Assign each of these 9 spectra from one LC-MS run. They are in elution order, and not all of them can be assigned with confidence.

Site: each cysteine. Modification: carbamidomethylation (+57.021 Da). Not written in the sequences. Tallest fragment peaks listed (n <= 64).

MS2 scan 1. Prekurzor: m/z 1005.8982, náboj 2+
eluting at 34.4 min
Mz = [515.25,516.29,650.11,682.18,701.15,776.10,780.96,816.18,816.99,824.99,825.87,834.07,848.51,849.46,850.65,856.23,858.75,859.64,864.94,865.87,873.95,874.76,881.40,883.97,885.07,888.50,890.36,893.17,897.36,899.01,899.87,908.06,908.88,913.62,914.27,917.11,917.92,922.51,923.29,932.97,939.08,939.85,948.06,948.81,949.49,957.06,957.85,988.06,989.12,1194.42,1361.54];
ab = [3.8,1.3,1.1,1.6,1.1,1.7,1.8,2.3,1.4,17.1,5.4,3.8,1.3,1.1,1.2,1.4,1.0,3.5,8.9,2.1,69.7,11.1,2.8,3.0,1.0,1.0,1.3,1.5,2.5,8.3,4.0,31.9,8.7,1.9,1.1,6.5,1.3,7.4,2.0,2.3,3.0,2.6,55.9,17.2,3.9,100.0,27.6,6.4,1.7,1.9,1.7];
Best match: not identified

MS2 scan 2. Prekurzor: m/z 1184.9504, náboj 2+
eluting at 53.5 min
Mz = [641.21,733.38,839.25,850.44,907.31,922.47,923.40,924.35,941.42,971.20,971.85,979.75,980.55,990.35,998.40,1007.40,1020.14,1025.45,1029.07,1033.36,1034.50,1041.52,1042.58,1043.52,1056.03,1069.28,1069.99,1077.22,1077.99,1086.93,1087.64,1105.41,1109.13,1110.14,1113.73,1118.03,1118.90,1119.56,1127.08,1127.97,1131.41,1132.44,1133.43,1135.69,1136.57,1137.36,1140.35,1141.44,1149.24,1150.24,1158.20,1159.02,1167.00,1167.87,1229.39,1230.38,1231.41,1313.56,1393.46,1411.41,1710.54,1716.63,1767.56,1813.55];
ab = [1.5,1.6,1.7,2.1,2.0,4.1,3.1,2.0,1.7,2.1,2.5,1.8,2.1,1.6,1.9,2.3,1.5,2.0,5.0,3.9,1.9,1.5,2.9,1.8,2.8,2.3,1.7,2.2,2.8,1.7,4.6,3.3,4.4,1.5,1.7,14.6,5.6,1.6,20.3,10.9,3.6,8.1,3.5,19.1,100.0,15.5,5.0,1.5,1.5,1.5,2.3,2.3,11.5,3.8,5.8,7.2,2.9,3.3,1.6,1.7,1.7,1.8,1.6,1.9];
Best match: EENQT(ph)GPTTTPS(ph)DTQDLDMK with an M+1 precursor - less likely / EENQTGPTTT(ph)PS(ph)DTQDLDMK with an M+1 precursor - less likely / EENQTGPT(ph)TTPS(ph)DTQDLDMK with an M+1 precursor - less likely / EENQTGPTT(ph)TPS(ph)DTQDLDMK with an M+1 precursor - less likely
The site of the modification is ambiguous.
Annotation under the best match:
  641.21 b6-H3PO4
  839.25 b8-H3PO4
  850.44 y7
  1034.50 y9-H3PO4
  1041.52 b10-H3PO4
  1131.41 y10-H3PO4
  1132.44 y9
  1133.43 y9 13C
  1135.69 p-H3PO4^2
  1229.39 y10
  1313.56 y11-NH3

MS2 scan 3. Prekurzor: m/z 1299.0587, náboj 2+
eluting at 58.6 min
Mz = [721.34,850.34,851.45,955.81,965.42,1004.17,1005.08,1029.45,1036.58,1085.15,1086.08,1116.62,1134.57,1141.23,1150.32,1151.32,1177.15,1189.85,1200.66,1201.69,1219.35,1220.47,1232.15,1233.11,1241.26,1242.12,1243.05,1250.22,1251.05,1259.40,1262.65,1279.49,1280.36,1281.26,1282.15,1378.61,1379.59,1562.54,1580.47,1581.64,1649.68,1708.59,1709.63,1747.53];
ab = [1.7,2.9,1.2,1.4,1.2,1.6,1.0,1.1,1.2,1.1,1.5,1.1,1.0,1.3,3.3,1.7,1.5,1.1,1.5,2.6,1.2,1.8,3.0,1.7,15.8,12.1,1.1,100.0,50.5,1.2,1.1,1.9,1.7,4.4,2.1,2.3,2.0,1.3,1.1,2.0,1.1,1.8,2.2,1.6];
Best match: ISENYS(ph)DKSDVENADESSSSILK - about even / IS(ph)ENYSDKSDVENADESSSSILK - less likely / ISENYSDKS(ph)DVENADESSSSILK - less likely
The site of the modification is ambiguous.
Annotation under the best match:
  721.34 y7
  850.34 y8
  851.45 y8 13C
  965.42 y9
  1220.47 b11-H3PO4
  1250.22 p-H3PO4^2
  1378.61 y13
  1379.59 y13 13C
  1649.68 b15-H3PO4

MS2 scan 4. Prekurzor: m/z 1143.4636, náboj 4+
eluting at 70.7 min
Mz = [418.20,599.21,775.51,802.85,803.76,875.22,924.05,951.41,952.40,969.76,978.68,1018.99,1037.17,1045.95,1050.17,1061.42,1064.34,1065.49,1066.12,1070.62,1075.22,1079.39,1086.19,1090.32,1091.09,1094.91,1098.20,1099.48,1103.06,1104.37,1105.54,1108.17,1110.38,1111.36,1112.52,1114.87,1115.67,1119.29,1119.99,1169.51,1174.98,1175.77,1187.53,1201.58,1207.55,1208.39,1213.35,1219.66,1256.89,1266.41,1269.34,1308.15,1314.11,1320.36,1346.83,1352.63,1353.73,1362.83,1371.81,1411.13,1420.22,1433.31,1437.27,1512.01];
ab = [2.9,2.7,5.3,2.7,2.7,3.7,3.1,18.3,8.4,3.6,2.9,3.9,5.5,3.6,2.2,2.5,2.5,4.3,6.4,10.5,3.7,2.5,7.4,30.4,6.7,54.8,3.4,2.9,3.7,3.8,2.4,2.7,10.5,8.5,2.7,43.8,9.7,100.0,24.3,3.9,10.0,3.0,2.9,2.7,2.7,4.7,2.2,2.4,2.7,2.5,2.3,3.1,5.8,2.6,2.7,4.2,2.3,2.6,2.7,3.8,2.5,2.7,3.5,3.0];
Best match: none found

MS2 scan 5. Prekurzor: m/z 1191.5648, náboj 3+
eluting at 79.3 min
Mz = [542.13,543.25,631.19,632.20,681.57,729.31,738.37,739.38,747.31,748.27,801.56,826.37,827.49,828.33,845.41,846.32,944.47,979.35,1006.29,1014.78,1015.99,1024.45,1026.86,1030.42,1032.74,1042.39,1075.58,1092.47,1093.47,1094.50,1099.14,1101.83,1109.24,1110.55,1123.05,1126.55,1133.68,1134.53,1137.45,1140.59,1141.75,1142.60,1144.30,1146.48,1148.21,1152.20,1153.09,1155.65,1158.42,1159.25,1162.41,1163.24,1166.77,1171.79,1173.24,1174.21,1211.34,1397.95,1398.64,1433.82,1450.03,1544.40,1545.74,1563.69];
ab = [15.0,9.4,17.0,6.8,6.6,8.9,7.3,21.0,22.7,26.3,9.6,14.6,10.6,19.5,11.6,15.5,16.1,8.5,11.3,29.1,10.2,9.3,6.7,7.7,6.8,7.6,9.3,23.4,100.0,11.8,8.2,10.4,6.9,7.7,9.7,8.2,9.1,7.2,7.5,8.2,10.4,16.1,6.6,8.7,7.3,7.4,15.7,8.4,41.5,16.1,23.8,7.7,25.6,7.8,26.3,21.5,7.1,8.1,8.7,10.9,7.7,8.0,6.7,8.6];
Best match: unidentified

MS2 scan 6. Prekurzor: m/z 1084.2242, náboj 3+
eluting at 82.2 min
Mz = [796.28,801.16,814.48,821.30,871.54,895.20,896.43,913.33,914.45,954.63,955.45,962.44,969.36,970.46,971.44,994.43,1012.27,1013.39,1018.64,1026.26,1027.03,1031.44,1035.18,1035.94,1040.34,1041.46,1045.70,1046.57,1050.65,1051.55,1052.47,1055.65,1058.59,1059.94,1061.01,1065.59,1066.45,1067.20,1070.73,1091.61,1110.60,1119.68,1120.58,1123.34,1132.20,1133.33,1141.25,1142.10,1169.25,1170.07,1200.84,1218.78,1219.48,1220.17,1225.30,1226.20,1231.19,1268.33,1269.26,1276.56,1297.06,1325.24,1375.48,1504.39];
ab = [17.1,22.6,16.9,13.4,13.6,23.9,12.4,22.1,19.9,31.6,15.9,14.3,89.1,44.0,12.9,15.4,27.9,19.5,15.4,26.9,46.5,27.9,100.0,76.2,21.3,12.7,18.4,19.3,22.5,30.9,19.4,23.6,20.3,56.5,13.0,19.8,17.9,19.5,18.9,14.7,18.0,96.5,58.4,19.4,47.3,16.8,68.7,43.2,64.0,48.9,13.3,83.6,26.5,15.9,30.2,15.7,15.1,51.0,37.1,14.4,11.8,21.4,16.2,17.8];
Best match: EEELTLVVVPRPEGVGTESSTAPAPS(ph)PPVPK with an M+1 precursor - highly likely
Share of listed intensity explained: 41%
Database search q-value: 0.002
Annotation:
  796.28 b7-H2O
  801.16 y7
  913.33 b8
  954.63 y28^3
  969.36 y9
  970.46 y9 13C
  994.43 b9-H2O
  1012.27 b9
  1013.39 b9 13C
  1040.34 y10
  1041.46 y10 13C
  1051.55 p-H3PO4^3
  1070.73 y21^2 or y22-H3PO4^2
  1119.68 y22^2
  1123.34 y11-H2O
  1141.25 y11 or b22^2
  1169.25 y23^2
  1218.78 y24^2
  1225.30 b24^2
  1268.33 y25^2

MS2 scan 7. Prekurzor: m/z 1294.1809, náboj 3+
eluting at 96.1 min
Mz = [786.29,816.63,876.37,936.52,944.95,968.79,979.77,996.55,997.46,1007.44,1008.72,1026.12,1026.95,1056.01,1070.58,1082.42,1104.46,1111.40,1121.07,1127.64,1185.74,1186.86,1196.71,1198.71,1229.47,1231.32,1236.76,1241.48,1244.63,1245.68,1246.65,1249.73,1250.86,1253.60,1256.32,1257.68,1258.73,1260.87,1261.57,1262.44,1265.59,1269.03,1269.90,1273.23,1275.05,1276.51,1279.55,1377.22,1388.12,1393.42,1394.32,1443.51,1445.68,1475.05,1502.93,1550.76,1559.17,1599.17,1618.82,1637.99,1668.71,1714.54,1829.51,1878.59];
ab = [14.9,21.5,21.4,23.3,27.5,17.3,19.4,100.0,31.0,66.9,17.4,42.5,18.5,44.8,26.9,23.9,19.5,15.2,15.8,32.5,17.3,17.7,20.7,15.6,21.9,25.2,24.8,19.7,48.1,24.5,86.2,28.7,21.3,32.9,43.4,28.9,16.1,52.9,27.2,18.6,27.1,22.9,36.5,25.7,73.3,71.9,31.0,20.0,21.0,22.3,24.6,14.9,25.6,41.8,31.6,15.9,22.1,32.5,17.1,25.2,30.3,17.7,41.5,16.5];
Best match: DNPAFSMLNDS(ph)DDDVIYGS(ph)DYEEMPLQNGQAIR with an M+1 precursor - about even / DNPAFSMLNDS(ph)DDDVIYGSDY(ph)EEMPLQNGQAIR with an M+1 precursor - less likely / DNPAFSMLNDS(ph)DDDVIY(ph)GSDYEEMPLQNGQAIR with an M+1 precursor - less likely / DNPAFS(ph)MLNDSDDDVIYGS(ph)DYEEMPLQNGQAIR with an M+1 precursor - less likely
The site of the modification is ambiguous.
Annotation under the best match:
  786.29 y7
  876.37 b8
  996.55 y9
  997.46 y9 13C
  1026.12 y17^2
  1082.42 y18^2
  1127.64 y10
  1260.87 p-H3PO4^3
  1377.22 b23^2
  1388.12 y23^2
  1393.42 b24-H3PO4^2
  1445.68 y24^2
  1502.93 y25^2
  1559.17 y26^2
  1829.51 b16

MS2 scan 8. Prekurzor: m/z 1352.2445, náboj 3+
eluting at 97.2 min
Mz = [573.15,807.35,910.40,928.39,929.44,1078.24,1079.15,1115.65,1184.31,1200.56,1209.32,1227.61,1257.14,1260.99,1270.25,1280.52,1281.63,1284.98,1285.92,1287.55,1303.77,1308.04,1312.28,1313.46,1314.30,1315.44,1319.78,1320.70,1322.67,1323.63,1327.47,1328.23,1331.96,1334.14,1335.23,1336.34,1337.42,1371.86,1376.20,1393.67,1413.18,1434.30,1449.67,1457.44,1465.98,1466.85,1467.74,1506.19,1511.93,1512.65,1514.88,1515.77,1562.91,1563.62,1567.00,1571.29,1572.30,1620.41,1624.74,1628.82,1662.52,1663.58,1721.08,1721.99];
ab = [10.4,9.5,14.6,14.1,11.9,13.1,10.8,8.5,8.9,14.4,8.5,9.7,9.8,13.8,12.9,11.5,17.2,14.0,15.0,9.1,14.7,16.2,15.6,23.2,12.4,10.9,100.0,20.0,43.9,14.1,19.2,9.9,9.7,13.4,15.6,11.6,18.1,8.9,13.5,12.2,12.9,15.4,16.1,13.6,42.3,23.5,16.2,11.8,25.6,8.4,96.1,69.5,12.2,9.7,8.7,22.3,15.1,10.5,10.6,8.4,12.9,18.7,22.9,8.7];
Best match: EFGIS(ph)PSDIPFSQGGGSRPDLS(ph)PSYDYDDFSPSITR with an M+1 precursor - about even / EFGIS(ph)PSDIPFSQGGGS(ph)RPDLSPSYDYDDFSPSITR with an M+1 precursor - less likely / EFGIS(ph)PSDIPFSQGGGSRPDLSPS(ph)YDYDDFSPSITR with an M+1 precursor - less likely
The site of the modification is ambiguous.
Annotation under the best match:
  573.15 y5
  807.35 y7
  928.39 b9-H3PO4
  1078.24 y18^2
  1200.56 y10
  1284.98 y23^2
  1465.98 y26^2
  1514.88 y27^2
  1567.00 b28^2
  1571.29 y28^2
  1628.82 y29^2
  1721.08 y31^2

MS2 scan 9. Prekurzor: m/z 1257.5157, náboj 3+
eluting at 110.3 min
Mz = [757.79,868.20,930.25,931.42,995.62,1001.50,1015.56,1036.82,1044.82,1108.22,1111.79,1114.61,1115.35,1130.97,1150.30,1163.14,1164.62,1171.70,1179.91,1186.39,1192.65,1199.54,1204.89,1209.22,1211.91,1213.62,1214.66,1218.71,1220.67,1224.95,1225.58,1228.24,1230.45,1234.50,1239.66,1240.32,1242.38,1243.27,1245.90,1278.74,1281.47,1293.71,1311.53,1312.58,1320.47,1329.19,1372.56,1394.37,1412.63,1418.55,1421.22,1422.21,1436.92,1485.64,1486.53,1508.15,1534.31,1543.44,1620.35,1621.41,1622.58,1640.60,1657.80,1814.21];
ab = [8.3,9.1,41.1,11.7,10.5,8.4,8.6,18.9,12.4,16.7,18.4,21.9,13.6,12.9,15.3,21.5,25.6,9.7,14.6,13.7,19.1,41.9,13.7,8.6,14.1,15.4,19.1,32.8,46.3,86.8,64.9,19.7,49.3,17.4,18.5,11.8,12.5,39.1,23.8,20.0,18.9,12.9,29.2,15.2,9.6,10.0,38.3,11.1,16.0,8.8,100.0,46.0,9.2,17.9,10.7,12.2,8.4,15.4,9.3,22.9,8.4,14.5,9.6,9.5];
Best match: ALEN(deam)GEADEPSFS(ph)DPEDFVDDVS(ph)EEELLGDVLK - highly likely
Share of listed intensity explained: 35%
Annotation:
  930.25 b9
  931.42 b9 13C
  1001.50 y17^2
  1015.56 y9
  1114.61 y19^2 or b20-H2O^2
  1213.62 y11-H3PO4
  1224.95 p-H3PO4^3
  1230.45 b22^2
  1311.53 y11
  1329.19 y22^2
  1372.56 y23^2
  1421.22 y24^2
  1485.64 y25^2
  1543.44 b14 or y26^2
  1640.60 y14 or b15
  1657.80 b30-H3PO4^2

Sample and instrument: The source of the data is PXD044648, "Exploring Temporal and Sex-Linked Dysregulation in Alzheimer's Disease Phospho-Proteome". Source species: Mus musculus. Hippocampus lysed in 2% SDS with protease/phosphatase inhibitors, FASP digestion with LysC/trypsin, C18 desalting, TiO2 phosphopeptide enrichment; 300 ng injected, randomized; NanoAcquity UPLC with Orbitrap Elite LC-MS/MS. Conditions of this sample: material: hippocampus; time: 9 months of age; extract: TiO2-enriched phosphopeptides. The protein sample was treated with trypsin for digestion. How were the spectra acquired? On LTQ Orbitrap Elite, using CID. Fragment m/z values are accurate only to about 0.5.